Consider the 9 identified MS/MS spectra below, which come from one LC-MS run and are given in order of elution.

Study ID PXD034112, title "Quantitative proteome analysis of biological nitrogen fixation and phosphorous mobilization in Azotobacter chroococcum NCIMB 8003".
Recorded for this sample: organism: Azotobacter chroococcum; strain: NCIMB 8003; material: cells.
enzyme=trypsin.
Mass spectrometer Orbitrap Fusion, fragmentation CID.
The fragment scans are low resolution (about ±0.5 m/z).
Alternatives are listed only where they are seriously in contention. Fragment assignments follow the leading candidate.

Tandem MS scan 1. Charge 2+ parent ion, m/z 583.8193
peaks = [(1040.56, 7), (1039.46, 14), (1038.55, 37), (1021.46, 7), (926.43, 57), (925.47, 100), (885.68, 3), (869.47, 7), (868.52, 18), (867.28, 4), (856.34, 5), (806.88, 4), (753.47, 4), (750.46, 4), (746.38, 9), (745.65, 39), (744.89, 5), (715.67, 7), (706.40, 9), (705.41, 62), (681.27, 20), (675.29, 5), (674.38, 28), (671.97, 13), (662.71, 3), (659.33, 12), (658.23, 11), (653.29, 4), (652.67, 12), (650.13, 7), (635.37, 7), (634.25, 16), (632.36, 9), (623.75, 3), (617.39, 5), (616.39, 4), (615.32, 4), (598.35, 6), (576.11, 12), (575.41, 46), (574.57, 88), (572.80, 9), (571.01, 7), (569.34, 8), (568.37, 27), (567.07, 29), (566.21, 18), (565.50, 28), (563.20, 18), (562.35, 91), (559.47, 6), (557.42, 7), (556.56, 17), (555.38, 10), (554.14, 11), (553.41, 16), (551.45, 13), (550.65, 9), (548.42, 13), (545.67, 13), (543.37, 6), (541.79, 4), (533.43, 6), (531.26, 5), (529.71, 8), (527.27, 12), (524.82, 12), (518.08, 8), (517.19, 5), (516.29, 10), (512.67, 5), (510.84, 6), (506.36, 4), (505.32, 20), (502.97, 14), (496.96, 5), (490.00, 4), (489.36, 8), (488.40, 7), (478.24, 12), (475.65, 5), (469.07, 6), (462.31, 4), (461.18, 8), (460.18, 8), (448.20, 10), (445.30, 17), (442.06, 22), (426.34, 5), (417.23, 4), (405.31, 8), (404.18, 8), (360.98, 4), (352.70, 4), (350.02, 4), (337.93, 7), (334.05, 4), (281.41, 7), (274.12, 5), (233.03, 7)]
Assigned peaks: 404.18 is y4 | 505.32 is y5 +T | 634.25 is y6 +E | 705.41 is y7 +A | 868.52 is y8 +Y | 925.47 is y9 +G | 1038.55 is y10 +L | 462.31 is b4 | 533.43 is b5 +A | 616.39 is y6-H2O | 617.39 is y6-NH3 | 445.30 is b4-NH3 | 516.29 is b5-NH3 | 746.38 is b7-NH3 | 574.57 is p-H2O 2+ | 506.36 is y5 iso1 | 517.19 is b5-NH3 iso1 | 635.37 is y6 iso1 | 706.40 is y7 iso1 | 869.47 is y8 iso1 | 926.43 is y9 iso1 | 1039.46 is y10 iso1
First choice: KLGYAETGTAR - secure, 99%

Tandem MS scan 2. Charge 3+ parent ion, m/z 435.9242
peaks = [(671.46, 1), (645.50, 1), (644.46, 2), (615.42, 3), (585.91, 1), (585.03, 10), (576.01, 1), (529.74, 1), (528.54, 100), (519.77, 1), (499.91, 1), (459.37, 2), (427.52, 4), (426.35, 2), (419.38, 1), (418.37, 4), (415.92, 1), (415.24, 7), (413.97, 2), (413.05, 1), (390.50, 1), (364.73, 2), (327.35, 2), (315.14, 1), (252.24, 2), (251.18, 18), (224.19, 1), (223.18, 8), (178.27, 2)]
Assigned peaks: 415.24 is y7 2+ | 528.54 is y9 2+ +PE | 585.03 is y10 2+ +L | 251.18 is b2 +HL | 426.35 is y3-H2O | 223.18 is a2
First choice: HLPEISQGLRR - probable, 90%

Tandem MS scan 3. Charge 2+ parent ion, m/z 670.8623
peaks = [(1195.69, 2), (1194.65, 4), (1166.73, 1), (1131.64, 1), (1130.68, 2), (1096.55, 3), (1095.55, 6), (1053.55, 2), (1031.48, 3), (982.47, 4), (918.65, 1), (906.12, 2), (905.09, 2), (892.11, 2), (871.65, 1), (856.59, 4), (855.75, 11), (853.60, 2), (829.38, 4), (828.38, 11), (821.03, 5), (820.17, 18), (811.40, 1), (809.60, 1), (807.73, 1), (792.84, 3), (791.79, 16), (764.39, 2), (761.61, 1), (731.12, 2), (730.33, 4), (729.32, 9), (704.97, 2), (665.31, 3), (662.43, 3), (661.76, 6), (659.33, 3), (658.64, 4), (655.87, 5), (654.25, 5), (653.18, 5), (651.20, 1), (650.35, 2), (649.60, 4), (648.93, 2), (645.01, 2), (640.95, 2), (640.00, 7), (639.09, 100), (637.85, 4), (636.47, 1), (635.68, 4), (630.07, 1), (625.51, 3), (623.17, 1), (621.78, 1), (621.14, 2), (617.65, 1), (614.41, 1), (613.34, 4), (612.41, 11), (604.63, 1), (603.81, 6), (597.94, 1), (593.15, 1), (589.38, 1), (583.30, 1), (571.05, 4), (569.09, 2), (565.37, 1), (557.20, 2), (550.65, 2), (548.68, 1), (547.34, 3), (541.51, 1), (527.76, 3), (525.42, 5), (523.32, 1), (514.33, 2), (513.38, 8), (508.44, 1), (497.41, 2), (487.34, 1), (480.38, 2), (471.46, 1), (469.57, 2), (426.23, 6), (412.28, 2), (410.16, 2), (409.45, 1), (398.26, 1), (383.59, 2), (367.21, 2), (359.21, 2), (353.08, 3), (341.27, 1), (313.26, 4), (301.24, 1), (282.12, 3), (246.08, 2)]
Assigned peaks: 359.21 is y3 +LVK | 513.38 is y5 +PG | 612.41 is y6 +V | 729.32 is b7 | 828.38 is b8 +V | 982.47 is b10 +PG | 1095.55 is b11 +L | 1194.65 is b12 +V | 514.33 is y5 iso1 | 613.34 is y6 iso1 | 730.33 is b7 iso1 | 829.38 is b8 iso1 | 1096.55 is b11 iso1 | 1195.69 is b12 iso1
First choice: [Gln->pyro-Glu]-QAAM[Oxidation]RGDVPGLVK - probable, 90%

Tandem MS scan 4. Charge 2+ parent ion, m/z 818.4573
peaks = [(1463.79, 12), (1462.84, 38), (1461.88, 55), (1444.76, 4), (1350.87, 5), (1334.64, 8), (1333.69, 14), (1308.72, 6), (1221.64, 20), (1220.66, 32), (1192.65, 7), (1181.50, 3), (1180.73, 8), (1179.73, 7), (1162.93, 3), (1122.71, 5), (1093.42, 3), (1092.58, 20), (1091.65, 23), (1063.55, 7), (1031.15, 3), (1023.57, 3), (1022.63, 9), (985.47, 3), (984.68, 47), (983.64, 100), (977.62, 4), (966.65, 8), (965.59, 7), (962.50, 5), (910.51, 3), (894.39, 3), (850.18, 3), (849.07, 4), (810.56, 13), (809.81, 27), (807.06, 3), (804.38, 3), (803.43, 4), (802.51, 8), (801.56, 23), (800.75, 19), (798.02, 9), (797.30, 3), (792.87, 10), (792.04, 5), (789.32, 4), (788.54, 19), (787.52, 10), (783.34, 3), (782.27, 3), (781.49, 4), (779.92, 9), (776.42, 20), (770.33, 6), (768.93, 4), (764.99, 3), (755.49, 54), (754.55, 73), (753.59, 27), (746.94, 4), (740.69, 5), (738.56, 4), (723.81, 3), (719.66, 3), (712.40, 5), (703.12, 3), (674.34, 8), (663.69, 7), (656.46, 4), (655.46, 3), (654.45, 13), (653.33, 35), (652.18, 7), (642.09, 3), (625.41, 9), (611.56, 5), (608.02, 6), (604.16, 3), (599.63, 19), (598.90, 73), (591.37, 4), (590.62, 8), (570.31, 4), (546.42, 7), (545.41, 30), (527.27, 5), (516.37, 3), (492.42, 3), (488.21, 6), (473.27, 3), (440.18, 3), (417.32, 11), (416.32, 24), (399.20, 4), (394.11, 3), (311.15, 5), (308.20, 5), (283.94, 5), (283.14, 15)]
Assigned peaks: 416.32 is y3 +LKR | 545.41 is y4 +E | 787.52 is y6 +IE | 983.64 is y8 +PV | 598.90 is y10 2+ +GR | 311.15 is b2 +YF | 440.18 is b3 +E | 653.33 is b5 +GR | 962.50 is b8 +PVI | 1091.65 is b9 +E | 1220.66 is b10 +E | 1333.69 is b11 +L | 1461.88 is b12 +K | 656.46 is y5-H2O | 965.59 is y8-H2O | 966.65 is y8-NH3 | 1122.71 is y9-NH3 | 1179.73 is y10-NH3 | 1444.76 is b12-NH3 | 283.14 is a2 | 625.41 is a5 | 1192.65 is a10 | 809.81 is p-H2O 2+ | 546.42 is y4 iso1 | 654.45 is b5 iso1 | 984.68 is y8 iso1 | 1092.58 is b9 iso1 | 1221.64 is b10 iso1 | 1334.64 is b11 iso1 | 1462.84 is b12 iso1
First choice: YFEGRPVIEELKR - secure, 99%

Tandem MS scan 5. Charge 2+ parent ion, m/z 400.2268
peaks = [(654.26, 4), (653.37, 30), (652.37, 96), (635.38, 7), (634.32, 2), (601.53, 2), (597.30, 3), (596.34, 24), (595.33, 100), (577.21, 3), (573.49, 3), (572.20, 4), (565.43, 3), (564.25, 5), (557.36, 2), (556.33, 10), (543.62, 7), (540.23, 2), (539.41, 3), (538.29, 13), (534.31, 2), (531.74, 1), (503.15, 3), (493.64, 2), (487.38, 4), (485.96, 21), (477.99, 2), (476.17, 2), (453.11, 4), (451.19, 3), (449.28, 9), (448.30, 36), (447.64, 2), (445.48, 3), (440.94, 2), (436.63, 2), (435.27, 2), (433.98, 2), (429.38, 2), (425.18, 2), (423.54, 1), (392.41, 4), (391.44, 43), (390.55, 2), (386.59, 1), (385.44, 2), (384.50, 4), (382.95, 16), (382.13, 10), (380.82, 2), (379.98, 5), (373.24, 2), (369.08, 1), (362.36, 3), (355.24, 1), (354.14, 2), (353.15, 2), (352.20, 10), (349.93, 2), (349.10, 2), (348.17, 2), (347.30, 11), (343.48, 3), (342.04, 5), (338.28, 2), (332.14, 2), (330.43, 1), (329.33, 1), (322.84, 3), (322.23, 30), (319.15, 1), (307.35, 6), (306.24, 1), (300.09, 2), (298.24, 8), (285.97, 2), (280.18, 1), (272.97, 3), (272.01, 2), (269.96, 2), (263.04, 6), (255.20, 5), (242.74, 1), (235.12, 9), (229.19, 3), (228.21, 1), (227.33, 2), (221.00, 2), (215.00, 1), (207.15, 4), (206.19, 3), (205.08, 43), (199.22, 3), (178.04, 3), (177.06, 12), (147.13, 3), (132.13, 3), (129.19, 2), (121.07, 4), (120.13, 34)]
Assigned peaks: 147.13 is y1 +K | 347.30 is y3 +SL | 448.30 is y4 +T | 595.33 is y5 +F | 652.37 is y6 +G | 205.08 is b2 +FG | 352.20 is b3 +F | 653.37 is b6 +TSL | 177.06 is a2 | 391.44 is p-H2O 2+ | 353.15 is b3 iso1 | 449.28 is y4 iso1 | 596.34 is y5 iso1 | 654.26 is b6 iso1
First choice: FGFTSLK - secure, 99%

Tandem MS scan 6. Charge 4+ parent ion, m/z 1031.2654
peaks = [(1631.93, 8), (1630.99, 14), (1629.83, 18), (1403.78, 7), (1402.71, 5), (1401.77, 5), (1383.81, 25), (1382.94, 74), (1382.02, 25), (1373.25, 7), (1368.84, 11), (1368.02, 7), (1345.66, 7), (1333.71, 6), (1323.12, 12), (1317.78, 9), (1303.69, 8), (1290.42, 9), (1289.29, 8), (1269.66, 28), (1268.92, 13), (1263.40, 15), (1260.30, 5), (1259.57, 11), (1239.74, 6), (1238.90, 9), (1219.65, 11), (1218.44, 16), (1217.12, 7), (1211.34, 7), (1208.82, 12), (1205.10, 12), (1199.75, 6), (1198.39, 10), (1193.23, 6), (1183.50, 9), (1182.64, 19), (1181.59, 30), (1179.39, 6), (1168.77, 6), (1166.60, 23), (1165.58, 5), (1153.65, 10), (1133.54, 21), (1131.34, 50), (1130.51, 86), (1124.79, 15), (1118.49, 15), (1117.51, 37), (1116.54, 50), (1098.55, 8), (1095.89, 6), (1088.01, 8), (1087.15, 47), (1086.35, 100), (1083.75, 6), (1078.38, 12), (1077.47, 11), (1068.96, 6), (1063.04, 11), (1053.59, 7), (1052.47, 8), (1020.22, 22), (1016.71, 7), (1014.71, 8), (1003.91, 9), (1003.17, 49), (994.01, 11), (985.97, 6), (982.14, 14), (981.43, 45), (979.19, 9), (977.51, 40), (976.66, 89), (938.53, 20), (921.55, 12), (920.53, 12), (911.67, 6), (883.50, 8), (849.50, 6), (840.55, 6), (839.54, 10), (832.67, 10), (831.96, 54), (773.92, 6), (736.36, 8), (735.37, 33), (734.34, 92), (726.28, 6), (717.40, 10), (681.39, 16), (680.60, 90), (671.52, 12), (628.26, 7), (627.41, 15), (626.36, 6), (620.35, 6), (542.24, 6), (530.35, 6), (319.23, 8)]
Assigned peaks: 319.23 is y3 +SGR | 620.35 is y6 +ATE | 734.34 is y7 +N | 849.50 is y8 +D | 1116.54 is y11 +PVA | 680.60 is y13 2+ +SR | 883.50 is y17 2+ | 976.66 is y19 2+ +SV | 1083.75 is y21 2+ +VD | 1218.44 is y23 2+ +NR | 831.96 is y24 3+ +G | 981.43 is y28 3+ | 627.41 is b6 | 726.28 is b7 +V | 839.54 is b8 +L | 938.53 is b9 +V | 1052.47 is b10 +N | 1181.59 is b11 +E | 1401.77 is b13 +YG | 1629.83 is b15 +VE | 979.19 is b18 2+ +GNR | 1086.35 is b20 2+ +VD | 1179.39 is b22 2+ +SV | 1317.78 is b25 2+ +GYG | 1382.02 is b26 2+ +E | 1003.17 is b28 3+ +SR | 1130.51 is b32 3+ | 1268.92 is b36 3+ | 1098.55 is y11-H2O | 1373.25 is b26-H2O 2+ | 1153.65 is a11 | 920.53 is b9-H2O or y9 | 628.26 is b6 iso1 | 735.37 is y7 iso1 | 840.55 is b8 iso1 | 1053.59 is b10 iso1 | 1117.51 is y11 iso1 | 1182.64 is b11 iso1 | 1402.71 is b13 iso1 | 1630.99 is b15 iso1
First choice: ANAVRDVLVNEYGVEGNRVDSVGYGESRPVADNATESGR - secure, 99%

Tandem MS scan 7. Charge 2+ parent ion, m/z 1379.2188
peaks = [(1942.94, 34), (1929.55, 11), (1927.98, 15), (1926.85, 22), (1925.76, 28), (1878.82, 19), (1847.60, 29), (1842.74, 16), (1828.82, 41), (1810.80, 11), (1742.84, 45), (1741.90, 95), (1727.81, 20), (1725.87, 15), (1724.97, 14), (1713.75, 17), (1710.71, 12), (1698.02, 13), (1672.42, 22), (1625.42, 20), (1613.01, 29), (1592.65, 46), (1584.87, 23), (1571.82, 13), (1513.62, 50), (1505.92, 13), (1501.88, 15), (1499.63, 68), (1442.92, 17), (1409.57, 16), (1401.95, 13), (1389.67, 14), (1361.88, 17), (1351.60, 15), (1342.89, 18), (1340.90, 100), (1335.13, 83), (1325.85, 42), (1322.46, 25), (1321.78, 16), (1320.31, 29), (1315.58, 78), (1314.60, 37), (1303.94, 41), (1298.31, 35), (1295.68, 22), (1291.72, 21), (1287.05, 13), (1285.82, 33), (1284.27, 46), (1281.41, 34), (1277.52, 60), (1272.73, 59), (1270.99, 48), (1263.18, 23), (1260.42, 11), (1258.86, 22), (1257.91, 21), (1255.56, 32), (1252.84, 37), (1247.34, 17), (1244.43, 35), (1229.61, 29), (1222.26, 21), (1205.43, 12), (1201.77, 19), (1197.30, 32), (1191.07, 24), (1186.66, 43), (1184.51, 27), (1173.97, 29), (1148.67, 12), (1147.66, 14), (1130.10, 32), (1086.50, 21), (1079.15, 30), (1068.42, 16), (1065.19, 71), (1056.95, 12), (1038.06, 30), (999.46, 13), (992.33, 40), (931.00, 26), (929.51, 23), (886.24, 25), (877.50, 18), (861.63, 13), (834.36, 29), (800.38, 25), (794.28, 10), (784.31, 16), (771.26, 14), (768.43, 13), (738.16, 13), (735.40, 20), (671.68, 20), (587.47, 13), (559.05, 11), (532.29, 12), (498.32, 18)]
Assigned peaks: 559.05 is y5 | 929.51 is y8 +LQE | 1258.86 is y11 +LES | 1442.92 is y13 +AL | 1571.82 is y14 +E | 1727.81 is y15 +R | 1065.19 is y19 2+ | 1229.61 is y22 2+ +EAE | 1186.66 is b11 | 1315.58 is b12 +E | 1499.63 is b14 +AL | 1741.90 is b16 +LE | 1828.82 is b17 +S | 1810.80 is b17-H2O | 1742.84 is b16 iso1
First choice: SVLEAENSAEREALLESLQEGQQVK - secure, 99%

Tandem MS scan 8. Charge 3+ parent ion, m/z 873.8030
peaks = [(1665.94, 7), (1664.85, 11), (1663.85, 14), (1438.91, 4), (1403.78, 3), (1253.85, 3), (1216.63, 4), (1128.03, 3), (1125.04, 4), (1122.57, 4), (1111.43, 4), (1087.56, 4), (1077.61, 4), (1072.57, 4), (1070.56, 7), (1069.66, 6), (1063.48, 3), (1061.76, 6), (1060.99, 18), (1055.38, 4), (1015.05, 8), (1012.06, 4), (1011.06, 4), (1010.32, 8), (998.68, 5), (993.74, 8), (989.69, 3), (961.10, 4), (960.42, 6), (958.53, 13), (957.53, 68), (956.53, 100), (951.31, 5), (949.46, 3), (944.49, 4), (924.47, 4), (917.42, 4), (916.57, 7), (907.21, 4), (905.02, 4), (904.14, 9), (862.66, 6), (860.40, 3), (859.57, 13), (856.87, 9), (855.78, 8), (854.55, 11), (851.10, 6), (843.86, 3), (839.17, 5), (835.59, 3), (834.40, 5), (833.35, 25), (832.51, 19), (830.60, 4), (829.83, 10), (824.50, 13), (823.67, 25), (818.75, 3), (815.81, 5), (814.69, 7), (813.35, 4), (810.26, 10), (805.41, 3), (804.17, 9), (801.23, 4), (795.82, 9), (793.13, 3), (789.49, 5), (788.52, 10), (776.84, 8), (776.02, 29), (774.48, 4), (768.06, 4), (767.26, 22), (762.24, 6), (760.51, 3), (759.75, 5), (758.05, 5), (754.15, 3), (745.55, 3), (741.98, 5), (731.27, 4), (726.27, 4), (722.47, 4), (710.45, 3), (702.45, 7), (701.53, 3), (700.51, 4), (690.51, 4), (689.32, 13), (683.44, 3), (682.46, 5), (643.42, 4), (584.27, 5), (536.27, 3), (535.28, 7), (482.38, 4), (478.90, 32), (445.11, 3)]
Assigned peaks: 689.32 is y6 | 788.52 is y7 +V | 859.57 is y8 +A | 956.53 is y9 +P | 478.90 is y9 2+ | 1069.66 is y10 +L | 804.17 is y14 2+ | 904.14 is y16 2+ +EA | 1010.32 is y18 2+ +VL | 1060.99 is y19 2+ +T | 1253.85 is y23 2+ | 700.51 is b7 | 1403.78 is b13 | 702.45 is b13 2+ | 776.02 is b14 2+ +F | 1663.85 is b15 +L | 832.51 is b15 2+ | 916.57 is b17 2+ +PA | 823.67 is b15-H2O 2+ | 767.26 is b14-H2O 2+ or b14-NH3 2+ | 690.51 is y6 iso1 | 789.49 is y7 iso1 | 860.40 is y8 iso1 | 957.53 is y9 iso1 | 1664.85 is b15 iso1
First choice: LGTEVTVLEAM[Oxidation]DKFLPAVDEQVAK - secure, 99%

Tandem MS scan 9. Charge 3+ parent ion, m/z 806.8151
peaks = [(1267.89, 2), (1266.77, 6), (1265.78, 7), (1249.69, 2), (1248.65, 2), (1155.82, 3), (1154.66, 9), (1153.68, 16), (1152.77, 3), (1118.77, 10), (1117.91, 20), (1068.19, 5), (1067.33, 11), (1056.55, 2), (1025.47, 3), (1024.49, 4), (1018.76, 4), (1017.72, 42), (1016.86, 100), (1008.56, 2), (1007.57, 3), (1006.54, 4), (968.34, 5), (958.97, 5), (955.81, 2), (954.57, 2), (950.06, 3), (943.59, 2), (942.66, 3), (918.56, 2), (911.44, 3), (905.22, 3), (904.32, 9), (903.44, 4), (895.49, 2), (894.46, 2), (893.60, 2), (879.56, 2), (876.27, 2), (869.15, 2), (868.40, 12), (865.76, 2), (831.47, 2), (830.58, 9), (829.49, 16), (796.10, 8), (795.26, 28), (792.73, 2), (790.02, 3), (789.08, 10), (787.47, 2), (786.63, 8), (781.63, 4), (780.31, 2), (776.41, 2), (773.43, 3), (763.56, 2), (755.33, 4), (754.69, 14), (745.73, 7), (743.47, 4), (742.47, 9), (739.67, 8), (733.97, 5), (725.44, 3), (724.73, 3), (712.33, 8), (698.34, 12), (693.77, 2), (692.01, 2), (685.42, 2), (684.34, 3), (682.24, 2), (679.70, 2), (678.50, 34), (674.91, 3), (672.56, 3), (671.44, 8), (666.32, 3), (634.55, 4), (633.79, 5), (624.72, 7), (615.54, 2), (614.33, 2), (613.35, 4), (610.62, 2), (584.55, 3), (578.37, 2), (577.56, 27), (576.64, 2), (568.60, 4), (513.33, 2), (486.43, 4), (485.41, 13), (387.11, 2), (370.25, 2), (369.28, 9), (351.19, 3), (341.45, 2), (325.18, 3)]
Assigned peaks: 485.41 is y4 | 671.44 is y6 +SV | 742.47 is y7 +A | 829.49 is y8 +S | 942.66 is y9 +I | 1153.68 is y11 +PN | 577.56 is y11 2+ | 698.34 is y13 2+ +KL | 754.69 is y14 2+ +I | 868.40 is y16 2+ +NI | 1016.86 is y19 2+ +PEA | 678.50 is y19 3+ | 1067.33 is y20 2+ +T | 1117.91 is y21 2+ +T | 613.35 is b6 | 684.34 is b7 +A | 911.44 is b9 +NI | 1024.49 is b10 +I | 1152.77 is b11 +K | 1265.78 is b12 +L | 795.26 is b15 2+ +PNI | 725.44 is y7-NH3 | 369.28 is b4-H2O | 666.32 is b7-H2O | 1006.54 is b10-H2O | 786.63 is b15-H2O 2+ | 486.43 is y4 iso1 | 614.33 is b6 iso1 | 672.56 is y6 iso1 | 685.42 is b7 iso1 | 743.47 is y7 iso1 | 830.58 is y8 iso1 | 1025.47 is b10 iso1 | 1154.66 is y11 iso1
First choice: LATTPEANIIKLPNISASVPQLK - secure, 99%